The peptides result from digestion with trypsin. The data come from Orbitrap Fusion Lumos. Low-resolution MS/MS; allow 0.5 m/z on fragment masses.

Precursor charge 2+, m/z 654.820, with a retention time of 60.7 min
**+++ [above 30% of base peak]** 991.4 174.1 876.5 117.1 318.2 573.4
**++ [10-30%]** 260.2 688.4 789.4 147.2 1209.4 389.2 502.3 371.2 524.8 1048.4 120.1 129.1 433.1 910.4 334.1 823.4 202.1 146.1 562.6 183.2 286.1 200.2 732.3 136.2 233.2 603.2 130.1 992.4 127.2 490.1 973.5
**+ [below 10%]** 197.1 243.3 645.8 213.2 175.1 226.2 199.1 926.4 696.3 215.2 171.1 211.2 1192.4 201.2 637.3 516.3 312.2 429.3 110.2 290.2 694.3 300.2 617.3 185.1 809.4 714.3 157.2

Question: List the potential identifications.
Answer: VW[+31.9898]DSTDALELK
Confidence: probable
Runners-up: none close

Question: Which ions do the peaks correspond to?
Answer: 147.2 -> y(1), 260.2 -> y(2), 389.2 -> y(3), 502.3 -> y(4), 573.4 -> y(5), 688.4 -> y(6), 789.4 -> y(7), 876.5 -> y(8), 991.4 -> y(9), 1209.4 -> y(10), 318.2 -> b(2), 433.1 -> b(3), 129.1 -> y(1)-H2O, 371.2 -> y(3)-H2O, 973.5 -> y(9)-H2O, 1192.4 -> y(10)-NH3, 300.2 -> b(2)-H2O, 603.2 -> b(5)-H2O, 290.2 -> a(2), 645.8 -> prec-H2O++, 992.4 -> y(9) M+1